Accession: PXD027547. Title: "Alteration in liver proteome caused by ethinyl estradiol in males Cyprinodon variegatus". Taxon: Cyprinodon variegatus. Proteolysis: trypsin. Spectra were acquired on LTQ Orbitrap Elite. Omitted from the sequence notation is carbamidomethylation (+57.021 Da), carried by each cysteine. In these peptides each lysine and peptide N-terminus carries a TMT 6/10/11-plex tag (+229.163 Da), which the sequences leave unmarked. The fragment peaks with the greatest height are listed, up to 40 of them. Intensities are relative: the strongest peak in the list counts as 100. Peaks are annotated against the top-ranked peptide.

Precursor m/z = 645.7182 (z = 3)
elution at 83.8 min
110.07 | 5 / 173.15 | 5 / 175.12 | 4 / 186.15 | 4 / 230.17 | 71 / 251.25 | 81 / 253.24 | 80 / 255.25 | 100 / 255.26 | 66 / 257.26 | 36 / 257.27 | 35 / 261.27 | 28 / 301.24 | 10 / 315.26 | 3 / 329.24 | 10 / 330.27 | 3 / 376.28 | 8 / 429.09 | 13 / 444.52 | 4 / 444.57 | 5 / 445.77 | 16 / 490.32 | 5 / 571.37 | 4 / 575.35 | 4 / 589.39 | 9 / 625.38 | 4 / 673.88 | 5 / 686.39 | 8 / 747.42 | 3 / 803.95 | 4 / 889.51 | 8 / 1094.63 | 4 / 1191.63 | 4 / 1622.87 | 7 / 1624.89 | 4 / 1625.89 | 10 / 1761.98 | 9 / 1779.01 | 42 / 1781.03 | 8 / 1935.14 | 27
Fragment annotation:
376.28 → y(1)+ +K
490.32 → y(2)+ +N
589.39 → y(3)+ +V
625.38 → y(7)++
747.42 → y(9)++ +ED
803.95 → y(10)++ +I
329.24 → b(1)+ +V
571.37 → b(3)+ +IE
686.39 → b(4)+ +D
673.88 → b(8)++
301.24 → a(1)+
1935.14 → precursor+
230.17 → cleaved tag
Candidate peptides: {"VIEDTKSDVNK": "90%"}
Modifications: only the fixed ones
Formula: C76[13C]12H150N17[15N]3O27
Theoretical neutral mass: 1934.1293 Da
Precursor error: +1.8 ppm
Share of listed intensity explained: 22%
Cleavages seen: 7 of 10
Observed mass: 1934.133 Da